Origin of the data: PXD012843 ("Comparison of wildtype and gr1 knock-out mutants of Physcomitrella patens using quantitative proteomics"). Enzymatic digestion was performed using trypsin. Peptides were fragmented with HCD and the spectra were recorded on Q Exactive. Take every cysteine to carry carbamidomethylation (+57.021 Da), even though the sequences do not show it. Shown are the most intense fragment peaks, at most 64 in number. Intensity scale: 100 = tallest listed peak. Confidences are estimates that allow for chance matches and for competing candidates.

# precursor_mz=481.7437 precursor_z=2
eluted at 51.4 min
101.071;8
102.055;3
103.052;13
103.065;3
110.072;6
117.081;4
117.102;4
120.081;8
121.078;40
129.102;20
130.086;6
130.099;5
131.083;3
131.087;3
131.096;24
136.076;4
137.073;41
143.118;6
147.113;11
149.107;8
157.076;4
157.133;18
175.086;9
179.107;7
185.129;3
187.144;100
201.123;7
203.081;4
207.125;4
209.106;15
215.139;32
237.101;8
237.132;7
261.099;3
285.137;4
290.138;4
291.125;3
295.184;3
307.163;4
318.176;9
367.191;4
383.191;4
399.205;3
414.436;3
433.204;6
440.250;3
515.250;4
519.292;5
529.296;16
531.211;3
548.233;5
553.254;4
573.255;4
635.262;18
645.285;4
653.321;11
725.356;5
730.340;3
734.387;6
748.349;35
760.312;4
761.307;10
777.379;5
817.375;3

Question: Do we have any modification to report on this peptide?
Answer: None to report.

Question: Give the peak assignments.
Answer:
147.113 → y1 +K
318.176 → y3 +GN
433.204 → y4 +D
548.233 → y5 +D
635.262 → y6 +S
748.349 → y7 +L
215.139 → b2 +TL
129.102 → y1-H2O
130.086 → y1-NH3
730.340 → y7-H2O
187.144 → a2

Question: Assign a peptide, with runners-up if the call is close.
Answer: TLLSDDGNK
Est. probability: 99%

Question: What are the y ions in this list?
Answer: y1, y3, y4, y5, y6 and y7.

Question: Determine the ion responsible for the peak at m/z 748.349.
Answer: m/z 748.349 is due to y7, that is, the last 7 residues (LSDDGNK), charge 1+.

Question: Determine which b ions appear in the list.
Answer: b2.